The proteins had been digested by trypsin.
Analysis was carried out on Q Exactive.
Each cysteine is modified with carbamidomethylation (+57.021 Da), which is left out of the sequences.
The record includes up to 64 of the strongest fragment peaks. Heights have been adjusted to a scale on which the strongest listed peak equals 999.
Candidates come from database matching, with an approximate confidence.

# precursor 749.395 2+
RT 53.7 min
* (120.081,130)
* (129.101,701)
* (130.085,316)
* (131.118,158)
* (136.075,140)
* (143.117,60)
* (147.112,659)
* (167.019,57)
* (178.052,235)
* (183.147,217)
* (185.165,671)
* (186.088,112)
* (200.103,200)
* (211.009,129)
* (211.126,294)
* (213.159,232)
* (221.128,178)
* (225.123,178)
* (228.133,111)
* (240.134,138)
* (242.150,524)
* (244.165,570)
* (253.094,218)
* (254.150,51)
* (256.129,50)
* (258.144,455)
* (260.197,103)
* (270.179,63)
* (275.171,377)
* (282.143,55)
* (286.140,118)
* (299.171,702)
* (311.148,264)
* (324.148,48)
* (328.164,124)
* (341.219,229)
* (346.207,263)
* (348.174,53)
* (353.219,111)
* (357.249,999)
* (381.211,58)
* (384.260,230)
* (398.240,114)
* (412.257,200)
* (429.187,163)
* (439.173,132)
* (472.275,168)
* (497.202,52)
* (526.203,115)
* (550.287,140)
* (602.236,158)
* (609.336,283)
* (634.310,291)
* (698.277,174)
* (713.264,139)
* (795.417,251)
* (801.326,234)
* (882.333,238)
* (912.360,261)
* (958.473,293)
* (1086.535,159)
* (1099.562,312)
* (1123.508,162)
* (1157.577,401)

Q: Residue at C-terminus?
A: Residue: lysine (K).

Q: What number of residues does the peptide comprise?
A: 12 residues long.

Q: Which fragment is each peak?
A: y1 at 147.112; y2 at 260.197; y3 at 357.249; y4 at 472.275; y5 at 609.336; y6 at 795.417; y7 at 958.473; y8 at 1086.535; y9 at 1157.577; b2 at 213.159; b3 at 341.219; b4 at 412.257; y1-H2O at 129.101; y1-NH3 at 130.085; y10-H2O 2+ at 634.310; a2 at 185.165; a4 at 384.260; internal-VQA at 299.171; internal-QAQ at 328.164; internal-WHD at 439.173; internal-YWHD at 602.236; imm Y at 136.075

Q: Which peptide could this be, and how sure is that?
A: LVQAQYWHDPIK (0.99)

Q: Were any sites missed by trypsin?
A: None present.

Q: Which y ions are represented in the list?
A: y1, y2, y3, y4, y5, y6, y7, y8 and y9.

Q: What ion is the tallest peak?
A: m/z 357.249 is identified as y3, representing the last 3 residues (PIK), charge 1+.

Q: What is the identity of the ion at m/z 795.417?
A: Peak at m/z 795.417, assigned y6: the last 6 residues (WHDPIK), charge 1+.